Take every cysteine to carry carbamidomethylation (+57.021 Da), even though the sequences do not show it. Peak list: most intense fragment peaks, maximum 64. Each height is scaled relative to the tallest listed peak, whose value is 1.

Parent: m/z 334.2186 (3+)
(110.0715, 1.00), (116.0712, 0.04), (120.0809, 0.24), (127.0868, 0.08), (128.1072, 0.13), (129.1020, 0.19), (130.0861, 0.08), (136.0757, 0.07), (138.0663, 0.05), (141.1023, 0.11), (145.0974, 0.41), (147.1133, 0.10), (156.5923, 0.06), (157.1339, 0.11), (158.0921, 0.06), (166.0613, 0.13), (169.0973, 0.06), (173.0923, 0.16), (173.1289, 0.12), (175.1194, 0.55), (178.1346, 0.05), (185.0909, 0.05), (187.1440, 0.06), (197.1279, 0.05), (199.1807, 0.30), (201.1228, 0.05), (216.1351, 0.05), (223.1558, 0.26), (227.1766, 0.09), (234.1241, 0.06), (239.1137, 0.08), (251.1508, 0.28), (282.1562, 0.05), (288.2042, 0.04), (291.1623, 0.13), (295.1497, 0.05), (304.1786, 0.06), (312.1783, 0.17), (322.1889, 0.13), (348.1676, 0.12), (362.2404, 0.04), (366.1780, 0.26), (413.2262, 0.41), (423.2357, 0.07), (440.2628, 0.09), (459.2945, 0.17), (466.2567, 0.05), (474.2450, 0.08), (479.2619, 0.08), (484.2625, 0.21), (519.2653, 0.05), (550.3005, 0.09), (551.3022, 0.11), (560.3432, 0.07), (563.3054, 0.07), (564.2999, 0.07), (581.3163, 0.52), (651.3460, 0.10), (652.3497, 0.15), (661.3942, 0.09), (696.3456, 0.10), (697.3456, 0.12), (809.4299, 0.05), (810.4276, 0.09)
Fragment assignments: 129.1020 y1-H2O, 130.0861 y1-NH3, 147.1133 y1, 199.1807 a2, 227.1766 b2, 362.2404 y3, 459.2945 y4, 560.3432 y5, 661.3942 y6
Best match: LLLTTPSKK - 0.90
Modified residues: none | Chemical formula: C46H85N11O13 | Mass error: +1.1 ppm | Share of listed intensity explained: 12% | Backbone bonds with an ion: 6 of 8 | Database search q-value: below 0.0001 | Organism: Homo sapiens | Precursor neutral mass: 999.634 Da

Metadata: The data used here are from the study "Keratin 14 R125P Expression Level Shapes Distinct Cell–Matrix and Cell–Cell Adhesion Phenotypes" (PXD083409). The sample under study is from Homo sapiens. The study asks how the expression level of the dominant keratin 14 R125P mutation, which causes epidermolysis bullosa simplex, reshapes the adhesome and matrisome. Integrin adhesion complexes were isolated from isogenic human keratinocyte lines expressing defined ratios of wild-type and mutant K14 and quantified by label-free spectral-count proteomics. Recorded for this sample: material: integrin adhesion complexes from keratinocytes; time: 72 h culture; extract: DTBP-crosslinked integrin adhesion complex isolation, in-gel trypsin digestion. Digestion: trypsin. The instrument used was Q Exactive HF.